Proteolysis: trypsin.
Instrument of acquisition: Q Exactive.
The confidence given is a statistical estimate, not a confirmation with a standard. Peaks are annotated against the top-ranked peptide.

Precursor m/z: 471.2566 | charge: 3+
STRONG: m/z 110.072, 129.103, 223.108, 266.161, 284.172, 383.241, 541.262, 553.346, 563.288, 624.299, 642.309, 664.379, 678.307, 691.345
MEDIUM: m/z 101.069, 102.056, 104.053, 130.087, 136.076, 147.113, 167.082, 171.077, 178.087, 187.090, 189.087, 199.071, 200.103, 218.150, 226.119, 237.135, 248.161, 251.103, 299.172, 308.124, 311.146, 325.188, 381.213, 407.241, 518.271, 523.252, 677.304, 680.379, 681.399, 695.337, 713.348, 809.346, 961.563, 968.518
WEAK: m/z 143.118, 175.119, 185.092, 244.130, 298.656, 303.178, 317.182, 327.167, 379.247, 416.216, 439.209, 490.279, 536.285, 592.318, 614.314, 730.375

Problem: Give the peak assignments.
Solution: 147.113 is y1 +K; 284.172 is y2 +H; 383.241 is y3 +V; 553.346 is y5 +GI; 681.399 is y6 +Q; 968.518 is y9 +DTA; 129.103 is y1-H2O; 130.087 is y1-NH3; 266.161 is y2-H2O; 664.379 is y6-NH3; 199.071 is b2-H2O; 541.262 is b5-H2O; 642.309 is b6-H2O; 713.348 is b7-H2O; 102.056 is a1; 189.087 is a2; 299.172 is int QGI; 407.241 is int GIVH; 416.216 is int KDTA; 110.072 is immonium H

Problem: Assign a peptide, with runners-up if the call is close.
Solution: ESVKDTAQGIVHK - 0.99